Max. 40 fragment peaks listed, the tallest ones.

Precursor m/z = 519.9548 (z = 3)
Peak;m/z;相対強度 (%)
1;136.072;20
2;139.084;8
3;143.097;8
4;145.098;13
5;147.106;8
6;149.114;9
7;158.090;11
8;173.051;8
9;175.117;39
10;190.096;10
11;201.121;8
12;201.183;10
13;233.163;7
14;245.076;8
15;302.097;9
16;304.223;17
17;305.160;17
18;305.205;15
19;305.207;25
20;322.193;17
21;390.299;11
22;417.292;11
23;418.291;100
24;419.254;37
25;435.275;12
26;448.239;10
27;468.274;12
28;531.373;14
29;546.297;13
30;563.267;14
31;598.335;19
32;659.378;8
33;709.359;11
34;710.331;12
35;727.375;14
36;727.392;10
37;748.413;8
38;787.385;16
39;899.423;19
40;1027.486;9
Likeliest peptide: (itraq8)-LIEGNEYIFR
Estimated probability: 0.99
Formula: C65[13C]7H112N17[15N]O20
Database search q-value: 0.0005
Order not shown by the fragments: E3-N5
Matched peaks: 158.09 -> y1-NH3 | 175.12 -> y1 | 305.16 -> y2-NH3 | 322.19 -> y2 | 390.30 -> a1 | 418.29 -> b1 | 435.28 -> y3 | 531.37 -> b2 | 598.34 -> y4 | 709.36 -> y5-H2O | 727.38 -> y5 | 1027.49 -> y8

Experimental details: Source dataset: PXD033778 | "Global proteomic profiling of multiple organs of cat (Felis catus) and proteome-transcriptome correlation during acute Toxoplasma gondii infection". Sample origin: Felis catus. Sample details: time: 7 days post-infection. Proteins were cut into peptides with trypsin. Instrument used: TripleTOF 5600.